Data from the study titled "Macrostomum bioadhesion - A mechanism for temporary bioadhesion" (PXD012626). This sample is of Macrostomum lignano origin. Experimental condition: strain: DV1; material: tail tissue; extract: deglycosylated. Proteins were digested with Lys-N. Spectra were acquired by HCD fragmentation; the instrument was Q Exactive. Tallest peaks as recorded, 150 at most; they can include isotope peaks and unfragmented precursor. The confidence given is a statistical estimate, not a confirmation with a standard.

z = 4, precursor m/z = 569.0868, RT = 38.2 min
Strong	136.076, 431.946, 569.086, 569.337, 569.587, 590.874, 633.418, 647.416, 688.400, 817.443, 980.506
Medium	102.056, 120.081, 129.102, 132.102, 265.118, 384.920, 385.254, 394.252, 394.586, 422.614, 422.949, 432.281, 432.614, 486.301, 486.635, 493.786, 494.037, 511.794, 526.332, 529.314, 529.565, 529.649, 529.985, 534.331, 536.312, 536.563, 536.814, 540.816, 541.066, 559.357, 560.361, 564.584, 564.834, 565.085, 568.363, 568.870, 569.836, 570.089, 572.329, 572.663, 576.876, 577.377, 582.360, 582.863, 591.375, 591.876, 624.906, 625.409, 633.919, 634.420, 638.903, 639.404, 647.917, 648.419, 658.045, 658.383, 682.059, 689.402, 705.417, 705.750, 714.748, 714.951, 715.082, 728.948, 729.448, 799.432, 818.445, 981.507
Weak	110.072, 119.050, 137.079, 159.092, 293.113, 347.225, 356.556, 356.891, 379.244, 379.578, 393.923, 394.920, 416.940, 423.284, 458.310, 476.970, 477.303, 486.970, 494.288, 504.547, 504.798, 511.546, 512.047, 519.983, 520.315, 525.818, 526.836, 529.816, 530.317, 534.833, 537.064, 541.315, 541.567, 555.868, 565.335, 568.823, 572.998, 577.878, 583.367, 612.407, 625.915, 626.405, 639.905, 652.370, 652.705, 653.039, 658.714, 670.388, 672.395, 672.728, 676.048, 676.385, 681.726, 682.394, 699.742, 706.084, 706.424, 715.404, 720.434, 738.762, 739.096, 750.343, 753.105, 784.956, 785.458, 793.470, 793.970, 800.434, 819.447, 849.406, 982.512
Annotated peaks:
precursor^4+ isotope 569.337
precursor^4+ 569.086
immonium Y 136.076
precursor^4+ 2nd isotope 569.587
b11^2+ 590.874
b12^2+ 647.416
y7 817.443
y8 980.506
y6 688.400
b12^3+ 431.946
b14^3+ 529.314
b11^2+ isotope 591.375
y5 559.357
precursor^4+ 3rd isotope 569.836
b12^2+ isotope 647.917
b11-17^2+ 582.360
b12^3+ isotope 432.281
b11^3+ 394.252
b13^3+ 486.301
b11-17^2+ isotope 582.863
y8 isotope 981.507
y7 isotope 818.445
b12-17^2+ 638.903
b14^3+ isotope 529.649
precursor-17^4+ 564.834
y1 132.102
precursor-18^4+ 564.584
b11^3+ isotope 394.586
immonium E 102.056
y6 isotope 689.402
b15^3+ 572.329
b13^3+ isotope 486.635
b15^3+ isotope 572.663
b12-17^2+ isotope 639.404
b13^2+ 728.948
b12^2+ 2nd isotope 648.419
y5 isotope 560.361
b19^3+ isotope 715.082
b10^2+ 534.331
b13^2+ isotope 729.448
b17^3+ isotope 658.383
b19^3+ 714.748
b18^3+ isotope 682.059
b11^2+ 2nd isotope 591.876
YE-28 internal 265.118
y7-18 799.432
precursor-17^4+ isotope 565.085
b12^3+ 2nd isotope 432.614
b14^3+ 2nd isotope 529.985
b17^3+ 658.045
YE internal 293.113
b18^3+ 681.726
immonium Y isotope 137.079
b11-17^2+ 2nd isotope 583.367
b10-17^2+ 525.818
b10^3+ 356.556
y6-18 670.388
b14^2+ 793.470
b13^3+ 2nd isotope 486.970
b13-17^2+ 720.434
precursor-17^4+ 2nd isotope 565.335
b14^2+ isotope 793.970
y8 2nd isotope 982.512
b15^3+ 2nd isotope 572.998
b17^3+ 2nd isotope 658.714
y7-18 isotope 800.434
y4 458.310
b12-17^2+ 2nd isotope 639.905
b18^3+ 2nd isotope 682.394
b10^2+ isotope 534.833
b14^3+ 3rd isotope 530.317
y7 2nd isotope 819.447
b11^3+ 2nd isotope 394.920
b14-17^2+ isotope 785.458
b14-17^2+ 784.956
b10^3+ isotope 356.891
First choice: RRGGVKRISGLIYEETRAVL
Certainty: 99%
Error: +2.3 ppm | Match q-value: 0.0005 | Observed mass: 2272.318 Da | Stretches of unproven order: R1-G10